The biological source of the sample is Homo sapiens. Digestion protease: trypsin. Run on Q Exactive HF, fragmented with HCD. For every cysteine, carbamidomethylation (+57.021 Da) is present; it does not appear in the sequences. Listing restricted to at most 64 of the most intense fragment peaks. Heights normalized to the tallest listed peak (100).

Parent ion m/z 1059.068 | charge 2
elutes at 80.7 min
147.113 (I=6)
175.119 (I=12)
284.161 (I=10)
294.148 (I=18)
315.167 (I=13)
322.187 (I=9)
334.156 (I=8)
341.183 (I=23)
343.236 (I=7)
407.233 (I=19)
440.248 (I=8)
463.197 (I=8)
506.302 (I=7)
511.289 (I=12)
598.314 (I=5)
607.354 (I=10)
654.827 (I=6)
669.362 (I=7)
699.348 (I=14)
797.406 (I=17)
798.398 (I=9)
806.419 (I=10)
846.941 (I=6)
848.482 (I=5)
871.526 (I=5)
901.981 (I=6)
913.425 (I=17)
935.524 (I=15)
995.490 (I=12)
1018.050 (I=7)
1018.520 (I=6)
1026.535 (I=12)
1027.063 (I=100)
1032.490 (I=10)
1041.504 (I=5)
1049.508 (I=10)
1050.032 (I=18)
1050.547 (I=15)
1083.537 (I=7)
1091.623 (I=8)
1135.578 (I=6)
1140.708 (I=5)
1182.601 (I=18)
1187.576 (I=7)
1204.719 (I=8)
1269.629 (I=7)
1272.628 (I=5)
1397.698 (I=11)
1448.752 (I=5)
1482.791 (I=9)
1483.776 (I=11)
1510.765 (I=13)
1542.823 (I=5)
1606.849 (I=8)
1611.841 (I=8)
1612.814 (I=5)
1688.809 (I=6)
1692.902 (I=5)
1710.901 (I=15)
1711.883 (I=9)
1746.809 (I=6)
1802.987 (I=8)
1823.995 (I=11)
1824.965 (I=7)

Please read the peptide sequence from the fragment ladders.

The precursor, m/z 1059.068 with charge state 2+, has neutral mass 2116.121 Da.

y ions in order from the C-terminus, measured from water plus a proton (19.018):
y1 147.113: +128.095 = K
y2 294.148: +147.035 = M(+15.99)
y3 407.233: +113.085 = L/I
y4 506.302: +99.069 = V
y5 607.354: +101.052 = T
y 848.482: +241.128 = a gap that could be L/I + Q
y 935.524: +87.042 = S
y 1091.623: +156.099 = a gap that could be R, or G + V
y 1204.719: +113.096 = L/I
y 1606.849: +402.130 = a gap (residues unknown)
y 1802.987: +196.138 = a gap that could be P + V
How far from the last y ion to MH+? 314.14 = a gap that could be Q + W

Reading the b ions from the N-terminus, with a proton (1.007) as the start:
b 315.167: +314.160 = a gap that could be K + W
b 511.289: +196.122 = a gap that could be P + V
b 598.314: +87.025 = S
b 669.362: +71.048 = A
b 798.398: +129.036 = E
b 913.425: +115.027 = D
b 1083.537: +170.112 = a gap that could be A + V, or G + L/I
b 1182.601: +99.064 = V
b 1269.629: +87.028 = S
b 1397.698: +128.069 = a gap that could be Q, or A + G
b 1510.765: +113.067 = L/I

From b 1083.537, y 1091.623 and the neutral mass: 57.02 = G

Reading, N- to C-terminus: [314.160 Da][196.122 Da]SAEDLGVS[128.069 Da]LTVLM[Oxidation]K (unresolved stretches are given as masses). Mass does not tell L from I, so L stands for either.

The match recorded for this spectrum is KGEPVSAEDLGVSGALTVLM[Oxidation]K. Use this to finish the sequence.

314.160 = KGE (calculated 314.159)
196.122 = PV (calculated 196.121)
128.069 = GA (calculated 128.059)
Its calculated mass is 2116.109 Da, and the precursor gives 2116.121.

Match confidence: 0.99
Matched peaks: 1027.063 precursor-CH4SO²⁺, 407.233 y3, 294.148 y2, 1182.601 b12, 797.406 b17-H2O²⁺, 913.425 b9, 1050.547 precursor-NH3²⁺, 935.524 y9, 1710.901 b18, 699.348 b15²⁺, 1510.765 b16, 315.167 b3, 511.289 b5, 1823.995 b19, 1397.698 b15, 806.419 b17²⁺, 284.161 internal PVS, 607.354 y5, 1482.791 a16, 798.398 b8, 1802.987 y18, 1091.623 y11, 1204.719 y12, 1611.841 b17, 1606.849 y16, 1269.629 b13, 669.362 b7, 343.236 y3-CH4SO, 1083.537 b11, 506.302 y4, 147.113 y1, 654.827 b14-H2O²⁺, 846.941 b18-H2O²⁺, 901.981 y18²⁺, 1448.752 y14, 871.526 y9-CH4SO, 598.314 b6, 1140.708 y12-CH4SO, 848.482 y8, 1692.902 b18-H2O